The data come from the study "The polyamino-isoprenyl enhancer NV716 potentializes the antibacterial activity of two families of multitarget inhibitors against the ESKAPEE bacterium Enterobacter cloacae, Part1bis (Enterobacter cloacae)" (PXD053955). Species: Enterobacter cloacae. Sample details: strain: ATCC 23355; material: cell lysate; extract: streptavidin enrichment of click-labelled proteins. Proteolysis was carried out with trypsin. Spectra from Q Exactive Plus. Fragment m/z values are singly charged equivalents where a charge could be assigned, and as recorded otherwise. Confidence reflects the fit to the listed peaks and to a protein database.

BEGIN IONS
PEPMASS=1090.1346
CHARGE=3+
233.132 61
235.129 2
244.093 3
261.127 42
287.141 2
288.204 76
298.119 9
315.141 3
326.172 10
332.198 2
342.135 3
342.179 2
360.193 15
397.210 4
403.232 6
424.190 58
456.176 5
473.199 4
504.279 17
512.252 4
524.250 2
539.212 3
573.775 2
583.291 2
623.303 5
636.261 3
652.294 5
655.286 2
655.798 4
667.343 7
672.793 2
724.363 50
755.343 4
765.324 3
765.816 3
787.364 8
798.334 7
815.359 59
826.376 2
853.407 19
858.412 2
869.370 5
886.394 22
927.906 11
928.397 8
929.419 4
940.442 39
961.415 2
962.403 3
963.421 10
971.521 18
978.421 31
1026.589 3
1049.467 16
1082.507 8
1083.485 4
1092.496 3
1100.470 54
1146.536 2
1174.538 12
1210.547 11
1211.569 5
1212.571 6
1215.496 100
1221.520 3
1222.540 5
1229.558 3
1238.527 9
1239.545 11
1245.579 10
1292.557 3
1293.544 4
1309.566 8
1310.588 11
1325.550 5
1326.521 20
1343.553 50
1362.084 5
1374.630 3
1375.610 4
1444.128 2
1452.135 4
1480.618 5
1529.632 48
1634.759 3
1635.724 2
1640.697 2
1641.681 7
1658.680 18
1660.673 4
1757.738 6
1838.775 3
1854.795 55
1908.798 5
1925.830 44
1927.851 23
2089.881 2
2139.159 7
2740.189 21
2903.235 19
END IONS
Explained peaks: y2 +IR (288.204) | y3 +D (403.232) | y4 +T (504.279) | y5 +Y (667.343) | y6 +G (724.363) | y7 +E (853.407) | y8 +S (940.442) | y9 +C[Carbamidomethyl] (1100.470) | y10 +D (1215.496) | y12 +WQ (1529.632) | y13 +E (1658.680) | y14 +V (1757.738) | y15 +P (1854.795) | y15²⁺ (927.906) | b2 +M[Oxidation]I (261.127) | b3 +Y (424.190) | b5 +PD (636.261) | b6 +E (765.324) | b10 (1343.553) | b15 (1925.830) | b15²⁺ (963.421) | y11-NH3 (1326.521) | y16-NH3 (1908.798) | b3-CH4SO (360.193) | b10-H2O (1325.550) | a2 (233.132) | int QD (244.093) | int PVE (326.172) | int APVE (397.210) | int PVEW (512.252) | int PVEWQD (755.343)
ID: M[Oxidation]IYPDEHMFYAPVEWQDC[Carbamidomethyl]SEGYTDIR (90%)
Calculated mass: 3267.3624 Da
Share of listed intensity explained: 63%
Bond coverage: 19 of 25
Neutral mass: 3267.382 Da
Residues whose order the peaks leave open: M1-I2, P4-D5, H7-Y10, I25-R26